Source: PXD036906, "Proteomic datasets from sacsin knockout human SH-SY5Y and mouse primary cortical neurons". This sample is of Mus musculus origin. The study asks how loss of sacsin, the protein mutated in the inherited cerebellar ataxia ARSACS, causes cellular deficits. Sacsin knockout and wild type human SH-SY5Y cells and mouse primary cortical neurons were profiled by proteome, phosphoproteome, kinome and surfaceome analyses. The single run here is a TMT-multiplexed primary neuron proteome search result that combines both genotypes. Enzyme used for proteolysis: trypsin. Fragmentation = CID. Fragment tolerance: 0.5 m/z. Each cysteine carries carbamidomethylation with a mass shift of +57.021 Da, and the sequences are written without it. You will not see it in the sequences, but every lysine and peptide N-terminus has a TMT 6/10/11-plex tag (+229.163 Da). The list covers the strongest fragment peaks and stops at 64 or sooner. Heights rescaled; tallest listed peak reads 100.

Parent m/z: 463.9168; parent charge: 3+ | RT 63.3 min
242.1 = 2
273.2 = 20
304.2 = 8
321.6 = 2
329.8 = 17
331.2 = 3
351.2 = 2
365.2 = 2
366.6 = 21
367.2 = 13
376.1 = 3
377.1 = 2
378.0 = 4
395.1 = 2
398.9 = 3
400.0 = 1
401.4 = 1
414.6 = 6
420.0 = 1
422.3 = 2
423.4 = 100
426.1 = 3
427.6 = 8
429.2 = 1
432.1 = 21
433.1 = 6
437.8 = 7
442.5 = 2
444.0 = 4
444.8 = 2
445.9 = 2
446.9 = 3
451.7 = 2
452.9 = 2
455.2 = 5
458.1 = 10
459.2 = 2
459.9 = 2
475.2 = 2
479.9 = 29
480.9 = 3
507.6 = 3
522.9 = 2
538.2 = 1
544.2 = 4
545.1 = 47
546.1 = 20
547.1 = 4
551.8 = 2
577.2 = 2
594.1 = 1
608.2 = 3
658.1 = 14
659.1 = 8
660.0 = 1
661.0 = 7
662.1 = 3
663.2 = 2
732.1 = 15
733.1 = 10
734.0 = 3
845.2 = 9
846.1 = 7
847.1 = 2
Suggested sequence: MANDAILQER (very high)
Modifications: only the fixed ones; Molecular formula: C55[13C]4H101N16[15N]O19S; Monoisotopic mass: 1388.7285 Da; Bond coverage: 5 of 9; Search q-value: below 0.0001; Neutral mass: 1388.729 Da
Annotation: b_6++ = 423.4; y_4 = 545.1; y_8++ or b_7++ = 479.9; b_5++ = 366.6; y_3 or b_2 = 432.1; y_4++ = 273.2; y_5++ = 329.8; b_5 = 732.1; y_5 = 658.1; parent-H2O+++ = 458.1; b_6 = 845.2; y_2 = 304.2; b_4 = 661.0; b_9++ = 608.2; b_4 isotope = 662.1; y_6++ = 365.2